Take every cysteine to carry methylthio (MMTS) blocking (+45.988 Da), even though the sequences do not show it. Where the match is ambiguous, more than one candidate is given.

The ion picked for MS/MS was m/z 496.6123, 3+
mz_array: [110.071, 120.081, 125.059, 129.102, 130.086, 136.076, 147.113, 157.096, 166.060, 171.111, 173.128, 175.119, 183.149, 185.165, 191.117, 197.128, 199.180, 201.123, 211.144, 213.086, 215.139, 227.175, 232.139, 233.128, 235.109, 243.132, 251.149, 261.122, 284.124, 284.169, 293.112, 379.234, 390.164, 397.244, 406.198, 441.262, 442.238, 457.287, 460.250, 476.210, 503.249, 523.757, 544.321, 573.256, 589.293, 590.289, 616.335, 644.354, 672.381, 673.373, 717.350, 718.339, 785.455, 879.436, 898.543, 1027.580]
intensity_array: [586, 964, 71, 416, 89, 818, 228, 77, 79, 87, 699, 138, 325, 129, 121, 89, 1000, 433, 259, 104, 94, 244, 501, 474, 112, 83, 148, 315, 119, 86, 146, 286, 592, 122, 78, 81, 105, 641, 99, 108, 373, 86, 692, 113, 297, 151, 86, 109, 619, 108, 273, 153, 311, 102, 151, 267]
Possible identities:
- LSPYEILQSPGRK (99%)
Modifications: none
Precursor error: +0.5 ppm
Share of listed intensity explained: 45%
Cleavages seen: 8 of 12
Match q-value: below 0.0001
Source protein: Protein DOA1 (DOA1, P36037)
Position in protein: 324-336
Taxon: Saccharomyces cerevisiae
Order not shown by the fragments: L1-S2, P3-Y4, P10-R12
Marked peaks: 129.10 y1-H2O, 130.09 y1-NH3, 136.08 imm. Y, 147.11 y1, 173.13 a2, 201.12 b2, 390.16 internal-PYE, 406.20 internal-YEI, 441.26 y8-NH3^2+, 457.29 y4, 503.25 internal-PYEI, 544.32 y5, 590.29 b5, 616.34 internal-PYEIL, 644.35 y11^2+, 672.38 y6, 785.46 y7, 898.54 y8, 1027.58 y9

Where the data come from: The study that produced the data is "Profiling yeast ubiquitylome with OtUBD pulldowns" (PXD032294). Taxon: Saccharomyces cerevisiae. Conditions of this sample: material: whole cell lysate, affinity pulldown eluate; medium: YPD; time: mid-exponential phase. Proteins were digested with trypsin. The instrument used was Q Exactive.